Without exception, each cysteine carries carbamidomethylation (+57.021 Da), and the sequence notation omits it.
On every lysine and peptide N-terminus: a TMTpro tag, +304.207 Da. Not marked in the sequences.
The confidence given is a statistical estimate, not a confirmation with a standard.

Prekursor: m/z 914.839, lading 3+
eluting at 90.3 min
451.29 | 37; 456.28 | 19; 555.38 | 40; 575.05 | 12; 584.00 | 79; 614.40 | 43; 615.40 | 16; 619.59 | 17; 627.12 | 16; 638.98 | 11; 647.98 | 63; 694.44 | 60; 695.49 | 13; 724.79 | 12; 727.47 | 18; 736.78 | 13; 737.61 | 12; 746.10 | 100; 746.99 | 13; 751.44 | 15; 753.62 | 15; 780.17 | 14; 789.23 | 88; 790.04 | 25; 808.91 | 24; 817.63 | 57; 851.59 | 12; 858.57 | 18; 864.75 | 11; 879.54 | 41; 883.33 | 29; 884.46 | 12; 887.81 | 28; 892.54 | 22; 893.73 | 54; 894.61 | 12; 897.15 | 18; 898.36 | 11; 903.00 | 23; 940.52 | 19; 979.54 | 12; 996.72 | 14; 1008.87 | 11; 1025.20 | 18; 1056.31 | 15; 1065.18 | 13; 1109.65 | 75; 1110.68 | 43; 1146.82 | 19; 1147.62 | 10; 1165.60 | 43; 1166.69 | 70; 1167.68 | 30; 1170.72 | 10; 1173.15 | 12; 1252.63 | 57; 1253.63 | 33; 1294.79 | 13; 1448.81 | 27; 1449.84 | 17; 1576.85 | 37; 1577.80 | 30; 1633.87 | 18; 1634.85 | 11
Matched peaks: 451.29: y1+ +K; 614.40: y2+ +Y; 727.47: y3+ +L; 456.28: y5++ +PS; 1109.65: y7+ +PT; 555.38: y7++; 1166.69: y8+ +G; 584.00: y8++; 619.59: y9++ +A; 1294.79: y10+ +G; 647.98: y10++; 746.10: y12++ +PV; 1025.20: y17++; 694.44: b3+ +EFL; 892.54: b5+ +PT; 979.54: b6+ +S; 1165.60: b7+ +W; 1252.63: b8+ +S; 1448.81: b10+ +PV; 724.79: b10++; 753.62: b11++ +G; 1576.85: b12+ +A; 1633.87: b13+ +G; 817.63: b13++; 1008.87: b17++; 1065.18: b18++ +L; 638.98: y10-H2O++; 1056.31: b18-H2O++; 789.23: b12++ or y13++; 1146.82: b19++ or y19-NH3++; 615.40: y2+ iso1; 695.49: b3+ iso1; 1110.68: y7+ iso1; 1167.68: y8+ iso1; 1253.63: b8+ iso1; 1449.84: b10+ iso1; 1634.85: b13+ iso1
Possible sequences:
  EFLPTSWSPVGAGPTPSLYK | firm
Modified residues: only the fixed ones; Formula: C117[13C]14H198N24[15N]4O35; Calculated monoisotopic mass: 2741.4925 Da; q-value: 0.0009; Protein match: RNA polymerase II-associated protein 1 (RPAP1, Q9BWH6); Location: 596-615; Taxon: Homo sapiens; Measured neutral mass: 2741.495 Da; Residues whose order the peaks leave open: E1-L3, P4-T5, P9-V10, P14-T15, P16-S17

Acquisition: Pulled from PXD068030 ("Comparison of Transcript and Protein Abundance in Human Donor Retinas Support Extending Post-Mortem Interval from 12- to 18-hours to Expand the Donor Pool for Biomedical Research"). Species: Homo sapiens. Sample details: material: retina (macular punch inferior to fovea); mixed in multiplex: post-mortem interval 12 h and 18 h, 7 donors; fraction: high pH fraction 33% acetonitrile. Peptides were produced with trypsin as the protease. Mass spectrometer: Orbitrap Eclipse. Fragmentation method: CID. Low-resolution MS/MS; allow 0.5 m/z on fragment masses.